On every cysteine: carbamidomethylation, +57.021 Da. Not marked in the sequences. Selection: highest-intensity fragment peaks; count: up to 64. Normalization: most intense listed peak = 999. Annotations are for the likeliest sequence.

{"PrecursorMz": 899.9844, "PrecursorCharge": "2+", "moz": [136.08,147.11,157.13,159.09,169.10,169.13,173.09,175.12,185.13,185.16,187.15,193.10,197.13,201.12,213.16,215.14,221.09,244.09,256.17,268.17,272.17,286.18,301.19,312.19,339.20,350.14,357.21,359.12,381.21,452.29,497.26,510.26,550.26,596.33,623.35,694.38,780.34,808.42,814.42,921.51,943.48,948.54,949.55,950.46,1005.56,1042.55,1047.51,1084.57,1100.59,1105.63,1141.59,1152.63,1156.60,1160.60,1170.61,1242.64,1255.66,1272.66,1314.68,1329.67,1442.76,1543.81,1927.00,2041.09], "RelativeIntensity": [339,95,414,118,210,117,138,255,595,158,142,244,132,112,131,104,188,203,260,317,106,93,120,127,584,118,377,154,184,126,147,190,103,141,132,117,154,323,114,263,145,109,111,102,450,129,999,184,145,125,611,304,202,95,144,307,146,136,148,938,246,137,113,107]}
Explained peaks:
| m/z | ion |
|---|---|
| 147.11 | y1 +K |
| 381.21 | y3 +YA |
| 510.26 | y4 +E |
| 623.35 | y5 +L |
| 694.38 | y6 +A |
| 808.42 | y7 +N |
| 921.51 | y8 +L |
| 1084.57 | y9 +Y |
| 1141.59 | y10 +G |
| 1242.64 | y11 +T |
| 1329.67 | y12 +S |
| 1442.76 | y13 +L |
| 1543.81 | y14 +T |
| 185.13 | b2 +AI |
| 256.17 | b3 +A |
| 357.21 | b4 +T |
| 201.12 | y2-NH3 |
| 339.20 | b4-H2O |
| 452.29 | b5-H2O |
| 157.13 | a2 |
| 173.09 | internal-AT |
| 187.15 | internal-TL-CO |
| 193.10 | internal-GY-CO |
| 197.13 | internal-TL-H2O |
| 215.14 | internal-TL |
| 221.09 | internal-GY |
| 268.17 | internal-IAT-H2O |
| 286.18 | internal-IAT |
| 136.08 | immonium Y |
Possible sequences:
#1 AIATLSTGYLNALEYAK - 0.99
Theoretical neutral mass: 1797.9513 Da
Precursor error: +1.7 ppm
Explained intensity: 56%
Backbone bonds with an ion: 14 of 16
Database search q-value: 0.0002
Protein match: Acyl-CoA dehydrogenase (mmgC10, A0ABY3Z2E0)
Species: Streptomyces rimosus
Stretches of unproven order: A1-I2, Y15-A16

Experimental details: Organism: Streptomyces rimosus subsp. rimosus. The sample: material: cells. The enzyme used for digestion was trypsin. Instrument: Q Exactive HF. The software merged each recognised isotope cluster into one peak at charge 1.